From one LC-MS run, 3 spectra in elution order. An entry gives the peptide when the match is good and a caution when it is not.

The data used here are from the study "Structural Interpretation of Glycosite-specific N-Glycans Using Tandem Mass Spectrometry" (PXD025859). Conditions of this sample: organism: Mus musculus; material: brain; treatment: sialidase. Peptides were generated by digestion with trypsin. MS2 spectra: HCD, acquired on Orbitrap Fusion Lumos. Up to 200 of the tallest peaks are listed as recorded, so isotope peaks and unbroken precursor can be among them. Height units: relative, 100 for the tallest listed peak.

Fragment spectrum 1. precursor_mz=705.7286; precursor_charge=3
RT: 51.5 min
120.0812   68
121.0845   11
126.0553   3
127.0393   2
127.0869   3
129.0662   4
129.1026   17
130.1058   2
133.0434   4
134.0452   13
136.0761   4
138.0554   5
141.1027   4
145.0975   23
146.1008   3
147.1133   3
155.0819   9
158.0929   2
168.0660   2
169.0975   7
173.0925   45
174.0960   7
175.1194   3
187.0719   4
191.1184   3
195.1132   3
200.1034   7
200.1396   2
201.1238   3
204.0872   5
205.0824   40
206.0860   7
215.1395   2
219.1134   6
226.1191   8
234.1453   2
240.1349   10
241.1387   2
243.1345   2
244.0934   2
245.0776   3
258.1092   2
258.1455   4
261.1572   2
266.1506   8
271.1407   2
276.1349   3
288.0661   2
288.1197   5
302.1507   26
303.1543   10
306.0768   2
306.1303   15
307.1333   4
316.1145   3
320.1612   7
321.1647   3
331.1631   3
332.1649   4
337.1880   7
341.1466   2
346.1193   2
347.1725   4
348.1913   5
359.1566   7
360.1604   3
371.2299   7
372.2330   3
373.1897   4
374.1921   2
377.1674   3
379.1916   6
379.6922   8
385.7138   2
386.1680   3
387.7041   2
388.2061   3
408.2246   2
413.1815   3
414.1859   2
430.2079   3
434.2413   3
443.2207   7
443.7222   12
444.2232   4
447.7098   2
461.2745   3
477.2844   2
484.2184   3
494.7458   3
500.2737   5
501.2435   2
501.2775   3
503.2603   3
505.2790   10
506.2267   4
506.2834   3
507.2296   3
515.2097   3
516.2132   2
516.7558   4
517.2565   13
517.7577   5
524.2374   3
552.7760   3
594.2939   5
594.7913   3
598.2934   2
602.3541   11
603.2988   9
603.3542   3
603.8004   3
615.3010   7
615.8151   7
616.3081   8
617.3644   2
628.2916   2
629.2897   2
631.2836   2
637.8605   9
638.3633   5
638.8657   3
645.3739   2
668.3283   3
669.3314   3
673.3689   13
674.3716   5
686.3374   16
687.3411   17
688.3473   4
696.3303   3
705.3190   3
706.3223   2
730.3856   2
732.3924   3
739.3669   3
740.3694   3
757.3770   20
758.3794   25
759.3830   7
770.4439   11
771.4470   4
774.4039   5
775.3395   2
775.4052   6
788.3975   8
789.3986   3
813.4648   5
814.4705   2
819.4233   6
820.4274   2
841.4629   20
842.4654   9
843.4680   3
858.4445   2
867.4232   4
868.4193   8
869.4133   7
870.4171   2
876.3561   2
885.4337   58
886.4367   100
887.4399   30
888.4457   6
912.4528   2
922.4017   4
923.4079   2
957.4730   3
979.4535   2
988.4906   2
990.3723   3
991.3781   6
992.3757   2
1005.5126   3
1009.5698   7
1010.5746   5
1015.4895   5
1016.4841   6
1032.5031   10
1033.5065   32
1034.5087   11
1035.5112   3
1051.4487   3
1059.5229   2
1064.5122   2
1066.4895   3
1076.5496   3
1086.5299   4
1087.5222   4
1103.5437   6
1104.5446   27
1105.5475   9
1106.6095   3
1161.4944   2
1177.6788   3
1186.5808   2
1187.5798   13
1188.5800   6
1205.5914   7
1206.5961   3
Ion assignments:
| m/z | ion |
|---|---|
| 129.1026 | y1-H2O |
| 130.1058 | y1-H2O M+1 |
| 147.1133 | y1 |
| 195.1132 | b2 |
| 234.1453 | y2 |
| 266.1506 | b3 |
| 337.1880 | b4 |
| 434.2413 | b5 |
| 477.2844 | a6 |
| 505.2790 | b6 |
| 506.2834 | b6 M+1 |
| 602.3541 | y6 |
| 603.3542 | y6 M+1 |
| 637.8605 | y14²⁺ |
| 638.3633 | y14²⁺ M+1 |
| 638.8657 | y14²⁺ M+2 |
| 645.3739 | a8 |
| 673.3689 | b8 |
| 674.3716 | b8 M+1 |
| 770.4439 | y8 |
| 771.4470 | y8 M+1 |
| 813.4648 | a10 |
| 814.4705 | a10 M+1 |
| 841.4629 | b10 |
| 842.4654 | b10 M+1 |
| 843.4680 | b10 M+2 |
| 1009.5698 | y11 |
| 1010.5746 | y11 M+1 |
| 1106.6095 | b13 |
Proposed peptides:
1. PPAAPAPAPAPPAPAAPAPGTLSK, probability 80%
Precursor neutral mass: 2114.164 Da

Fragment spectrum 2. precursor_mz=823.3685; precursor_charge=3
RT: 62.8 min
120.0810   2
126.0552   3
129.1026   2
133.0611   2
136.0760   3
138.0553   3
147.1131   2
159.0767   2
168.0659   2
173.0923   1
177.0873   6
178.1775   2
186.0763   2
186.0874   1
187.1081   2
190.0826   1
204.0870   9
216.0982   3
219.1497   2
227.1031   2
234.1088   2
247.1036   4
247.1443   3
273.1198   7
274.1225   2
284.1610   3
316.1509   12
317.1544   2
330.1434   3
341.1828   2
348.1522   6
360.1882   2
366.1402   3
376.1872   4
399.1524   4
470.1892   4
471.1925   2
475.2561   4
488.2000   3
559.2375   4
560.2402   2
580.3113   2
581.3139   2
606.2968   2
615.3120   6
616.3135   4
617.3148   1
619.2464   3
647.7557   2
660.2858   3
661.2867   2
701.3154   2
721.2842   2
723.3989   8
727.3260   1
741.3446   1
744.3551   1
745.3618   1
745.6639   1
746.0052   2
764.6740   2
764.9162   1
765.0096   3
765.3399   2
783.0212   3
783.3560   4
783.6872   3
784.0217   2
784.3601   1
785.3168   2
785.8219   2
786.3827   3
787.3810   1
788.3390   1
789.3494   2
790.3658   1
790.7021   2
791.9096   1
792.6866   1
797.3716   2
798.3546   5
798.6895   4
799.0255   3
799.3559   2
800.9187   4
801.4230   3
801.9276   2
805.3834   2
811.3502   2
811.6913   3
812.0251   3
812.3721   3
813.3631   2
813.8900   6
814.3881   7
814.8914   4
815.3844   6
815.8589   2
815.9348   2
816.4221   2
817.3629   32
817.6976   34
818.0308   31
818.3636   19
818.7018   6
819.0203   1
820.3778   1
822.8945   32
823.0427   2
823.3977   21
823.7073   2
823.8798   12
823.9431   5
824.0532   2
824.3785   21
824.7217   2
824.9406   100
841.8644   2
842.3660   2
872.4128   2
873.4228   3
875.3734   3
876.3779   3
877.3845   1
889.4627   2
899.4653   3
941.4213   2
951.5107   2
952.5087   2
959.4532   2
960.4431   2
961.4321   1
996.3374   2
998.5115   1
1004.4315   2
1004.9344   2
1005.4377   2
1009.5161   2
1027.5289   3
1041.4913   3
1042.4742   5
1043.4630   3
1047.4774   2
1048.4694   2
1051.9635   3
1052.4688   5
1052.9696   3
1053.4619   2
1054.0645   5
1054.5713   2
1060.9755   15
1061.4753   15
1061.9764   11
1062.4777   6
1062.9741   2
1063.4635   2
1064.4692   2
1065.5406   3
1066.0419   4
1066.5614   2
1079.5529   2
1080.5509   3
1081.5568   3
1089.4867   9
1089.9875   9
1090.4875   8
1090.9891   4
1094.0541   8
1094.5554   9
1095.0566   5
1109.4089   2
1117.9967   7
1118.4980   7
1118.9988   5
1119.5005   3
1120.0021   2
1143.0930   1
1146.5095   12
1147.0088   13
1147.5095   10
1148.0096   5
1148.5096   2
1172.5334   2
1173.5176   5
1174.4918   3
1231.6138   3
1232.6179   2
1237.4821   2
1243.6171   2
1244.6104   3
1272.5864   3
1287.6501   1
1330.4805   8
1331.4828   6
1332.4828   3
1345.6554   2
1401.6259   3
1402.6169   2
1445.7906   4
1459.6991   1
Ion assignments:
| m/z | ion |
|---|---|
| 120.0810 | immonium F |
| 159.0767 | y2-H2O |
| 173.0923 | b3²⁺ |
| 177.0873 | y2 |
| 216.0982 | y3-H2O |
| 234.1088 | y3 |
| 273.1198 | y4-H2O |
| 274.1225 | y4-H2O M+1 |
| 330.1434 | y5-H2O |
| 348.1522 | y5 |
| 619.2464 | b10²⁺ |
| 647.7557 | b11²⁺ |
| 721.2842 | b6 |
| 785.3168 | b13²⁺ |
| 785.8219 | b13²⁺ M+1 |
| 786.3827 | y9 |
| 787.3810 | y9 M+1 |
| 817.3629 | precursor-H2O³⁺ |
| 817.6976 | precursor-H2O³⁺ M+1 |
| 818.0308 | precursor-H2O³⁺ M+2 |
| 818.3636 | precursor-H2O³⁺ M+3 |
| 841.8644 | b14²⁺ |
| 842.3660 | b14²⁺ M+1 |
| 899.4653 | y10 |
| 996.3374 | b8 |
| 1004.4315 | b17²⁺ |
| 1004.9344 | b17²⁺ M+1 |
| 1005.4377 | b17²⁺ M+2 |
| 1009.5161 | y11-H2O |
| 1027.5289 | y11 |
| 1051.9635 | b18-H2O²⁺ |
| 1052.4688 | b18-NH3²⁺ |
| 1052.9696 | b18-NH3²⁺ M+1 |
| 1053.4619 | b18-NH3²⁺ M+2 |
| 1060.9755 | b18²⁺ |
| 1061.4753 | b18²⁺ M+1 |
| 1061.9764 | b18²⁺ M+2 |
| 1062.4777 | b18²⁺ M+3 |
| 1089.4867 | b19²⁺ |
| 1089.9875 | b19²⁺ M+1 |
| 1090.4875 | b19²⁺ M+2 |
| 1090.9891 | b19²⁺ M+3 |
| 1117.9967 | b20²⁺ |
| 1118.4980 | b20²⁺ M+1 |
| 1118.9988 | b20²⁺ M+2 |
| 1119.5005 | b20²⁺ M+3 |
| 1146.5095 | b21²⁺ |
| 1147.0088 | b21²⁺ M+1 |
| 1147.5095 | b21²⁺ M+2 |
| 1148.0096 | b21²⁺ M+3 |
| 1231.6138 | y13 |
| 1232.6179 | y13 M+1 |
| 1237.4821 | b10 |
Proposed peptides:
1. KESESC(cam)DC(cam)LQGFQLTHSLGGGTG, probability 90%
Theoretical neutral mass: 2467.0744 Da; Backbone bonds with an ion: 13 of 22; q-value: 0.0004; Precursor neutral mass: 2467.084 Da; Order not shown by the fragments: K1-S3, E4-C6, D7-C8, L9-Q10, T15-S17, T22-G23

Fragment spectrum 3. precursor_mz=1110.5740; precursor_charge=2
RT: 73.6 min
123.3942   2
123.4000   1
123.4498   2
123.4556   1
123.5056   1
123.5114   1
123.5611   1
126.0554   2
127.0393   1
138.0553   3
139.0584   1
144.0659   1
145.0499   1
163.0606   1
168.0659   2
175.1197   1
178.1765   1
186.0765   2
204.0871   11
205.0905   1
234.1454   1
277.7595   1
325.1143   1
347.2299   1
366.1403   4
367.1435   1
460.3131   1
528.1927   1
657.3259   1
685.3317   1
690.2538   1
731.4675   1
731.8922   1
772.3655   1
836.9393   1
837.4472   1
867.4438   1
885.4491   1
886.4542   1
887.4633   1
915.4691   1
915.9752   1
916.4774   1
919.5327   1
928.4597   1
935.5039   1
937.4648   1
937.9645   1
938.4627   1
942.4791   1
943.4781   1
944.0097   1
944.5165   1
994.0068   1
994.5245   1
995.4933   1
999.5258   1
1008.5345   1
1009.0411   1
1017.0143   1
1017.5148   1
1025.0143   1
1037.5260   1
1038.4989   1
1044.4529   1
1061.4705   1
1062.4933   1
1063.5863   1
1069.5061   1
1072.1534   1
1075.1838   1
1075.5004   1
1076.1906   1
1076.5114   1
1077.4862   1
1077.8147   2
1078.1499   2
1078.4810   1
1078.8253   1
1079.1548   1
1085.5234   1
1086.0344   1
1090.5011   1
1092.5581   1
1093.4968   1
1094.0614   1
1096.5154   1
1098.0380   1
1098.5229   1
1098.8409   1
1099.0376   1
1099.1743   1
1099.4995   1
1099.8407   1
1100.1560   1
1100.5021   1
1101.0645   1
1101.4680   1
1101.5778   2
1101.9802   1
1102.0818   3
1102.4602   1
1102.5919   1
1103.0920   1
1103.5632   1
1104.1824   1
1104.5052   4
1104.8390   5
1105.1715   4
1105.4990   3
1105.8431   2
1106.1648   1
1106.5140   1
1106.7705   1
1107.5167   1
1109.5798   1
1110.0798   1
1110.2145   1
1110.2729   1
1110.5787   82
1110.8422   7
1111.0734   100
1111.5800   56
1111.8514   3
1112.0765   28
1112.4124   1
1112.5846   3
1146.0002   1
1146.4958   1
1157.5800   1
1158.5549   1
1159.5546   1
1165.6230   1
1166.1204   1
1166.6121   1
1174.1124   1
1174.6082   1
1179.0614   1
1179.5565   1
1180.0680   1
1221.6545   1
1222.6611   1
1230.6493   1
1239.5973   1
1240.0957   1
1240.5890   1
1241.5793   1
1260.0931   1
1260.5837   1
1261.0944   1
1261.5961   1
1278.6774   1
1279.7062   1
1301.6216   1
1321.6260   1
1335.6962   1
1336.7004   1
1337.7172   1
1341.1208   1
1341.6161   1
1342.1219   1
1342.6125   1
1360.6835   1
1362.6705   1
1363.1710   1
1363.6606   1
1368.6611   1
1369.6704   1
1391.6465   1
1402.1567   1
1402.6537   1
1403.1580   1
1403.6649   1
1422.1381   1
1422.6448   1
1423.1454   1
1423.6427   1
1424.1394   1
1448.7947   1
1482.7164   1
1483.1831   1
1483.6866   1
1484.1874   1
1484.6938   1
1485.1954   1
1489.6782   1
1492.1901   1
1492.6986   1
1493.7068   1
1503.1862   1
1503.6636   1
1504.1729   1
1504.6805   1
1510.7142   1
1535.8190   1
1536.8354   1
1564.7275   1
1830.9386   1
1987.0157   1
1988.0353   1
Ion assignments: nothing assigned
Proposed peptides: unassigned
Precursor neutral mass: 2219.133 Da